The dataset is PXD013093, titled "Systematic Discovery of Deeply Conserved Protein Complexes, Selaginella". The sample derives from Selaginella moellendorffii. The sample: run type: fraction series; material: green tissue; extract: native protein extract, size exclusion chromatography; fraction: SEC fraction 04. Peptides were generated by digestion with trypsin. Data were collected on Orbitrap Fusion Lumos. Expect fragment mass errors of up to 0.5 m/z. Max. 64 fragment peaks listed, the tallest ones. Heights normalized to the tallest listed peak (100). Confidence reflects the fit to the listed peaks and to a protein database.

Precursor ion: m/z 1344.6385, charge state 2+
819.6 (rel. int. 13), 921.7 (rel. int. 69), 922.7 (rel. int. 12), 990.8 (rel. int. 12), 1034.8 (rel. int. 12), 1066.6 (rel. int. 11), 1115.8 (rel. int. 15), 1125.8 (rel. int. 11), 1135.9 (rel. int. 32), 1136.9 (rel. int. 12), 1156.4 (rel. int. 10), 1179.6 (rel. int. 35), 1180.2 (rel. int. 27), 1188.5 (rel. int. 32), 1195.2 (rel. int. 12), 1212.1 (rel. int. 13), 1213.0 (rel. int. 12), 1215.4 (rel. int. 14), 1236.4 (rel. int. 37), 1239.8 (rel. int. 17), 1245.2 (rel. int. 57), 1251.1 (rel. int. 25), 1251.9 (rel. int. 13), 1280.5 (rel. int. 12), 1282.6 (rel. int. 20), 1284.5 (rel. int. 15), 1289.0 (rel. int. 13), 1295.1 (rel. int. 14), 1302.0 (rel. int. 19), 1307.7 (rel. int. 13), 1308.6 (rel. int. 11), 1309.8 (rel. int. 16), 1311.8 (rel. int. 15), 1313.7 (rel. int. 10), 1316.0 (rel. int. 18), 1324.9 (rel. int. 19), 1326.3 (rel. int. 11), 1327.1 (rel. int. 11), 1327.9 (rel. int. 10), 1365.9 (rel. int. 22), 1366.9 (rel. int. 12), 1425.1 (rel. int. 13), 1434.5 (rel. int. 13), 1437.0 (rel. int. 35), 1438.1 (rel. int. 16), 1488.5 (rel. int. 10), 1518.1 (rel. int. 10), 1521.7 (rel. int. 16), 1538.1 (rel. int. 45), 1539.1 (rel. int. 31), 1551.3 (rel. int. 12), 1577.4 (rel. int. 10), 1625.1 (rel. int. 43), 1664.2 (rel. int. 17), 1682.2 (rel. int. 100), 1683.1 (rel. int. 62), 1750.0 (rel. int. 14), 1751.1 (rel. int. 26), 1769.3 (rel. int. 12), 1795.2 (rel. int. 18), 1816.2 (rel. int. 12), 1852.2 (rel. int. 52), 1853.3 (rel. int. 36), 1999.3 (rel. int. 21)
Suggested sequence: TVLFNDFGLGSTADDTLGDEAM[Oxidation]AAIK (prob. 0.90)
Mods: oxidation on M22
Elemental formula: C116H182N28O43S
Intensity explained: 50%
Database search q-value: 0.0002
Neutral mass: 2687.262 Da
Ion assignments:
m/z 921.7: y9
m/z 1034.8: y10 +L
m/z 1135.9: y11 +T
m/z 1365.9: y13 +DD
m/z 1437.0: y14 +A
m/z 1538.1: y15 +T
m/z 1625.1: y16 +S
m/z 1682.2: y17 +G
m/z 1795.2: y18 +L
m/z 1852.2: y19 +G
m/z 1999.3: y20 +F
m/z 1188.5: y23++ +FND
m/z 990.8: b9-NH3
m/z 1751.1: b17-NH3
m/z 922.7: y9 isotope
m/z 1136.9: y11 isotope
m/z 1366.9: y13 isotope
m/z 1438.1: y14 isotope
m/z 1539.1: y15 isotope
m/z 1683.1: y17 isotope
m/z 1853.3: y19 isotope